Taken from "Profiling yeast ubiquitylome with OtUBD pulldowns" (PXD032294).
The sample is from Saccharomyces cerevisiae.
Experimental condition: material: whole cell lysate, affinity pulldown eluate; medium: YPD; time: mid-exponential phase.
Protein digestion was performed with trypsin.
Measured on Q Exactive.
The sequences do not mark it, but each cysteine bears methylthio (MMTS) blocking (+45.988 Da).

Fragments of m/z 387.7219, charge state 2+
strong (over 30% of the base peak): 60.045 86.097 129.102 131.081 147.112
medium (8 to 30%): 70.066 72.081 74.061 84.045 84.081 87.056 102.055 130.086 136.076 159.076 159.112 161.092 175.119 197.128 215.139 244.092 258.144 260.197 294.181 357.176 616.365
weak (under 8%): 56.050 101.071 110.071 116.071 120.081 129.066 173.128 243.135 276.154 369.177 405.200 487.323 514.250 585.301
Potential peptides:
- SAENIIK | 0.95
Modified residues: none; Molecular formula: C33H59N9O12; Theoretical neutral mass: 773.4283 Da; Mass error: +1.2 ppm; Intensity explained: 63%; Cleavages seen: 4 of 6; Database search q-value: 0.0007; Protein's organism: Saccharomyces cerevisiae; Measured neutral mass: 773.429 Da; Residues the ladder does not order: S1-A2, N4-I5
Annotation:
m/z 60.045: a1+
m/z 84.045: E-H2O immonium
m/z 84.081: K-NH3 immonium
m/z 86.097: L/I immonium
m/z 87.056: N immonium
m/z 102.055: E immonium
m/z 129.102: y1-H2O+
m/z 130.086: y1-NH3+
m/z 131.081: a2+
m/z 147.112: y1+
m/z 159.076: b2+
m/z 244.092: internal EN
m/z 260.197: y2+
m/z 357.176: internal ENI
m/z 487.323: y4+
m/z 616.365: y5+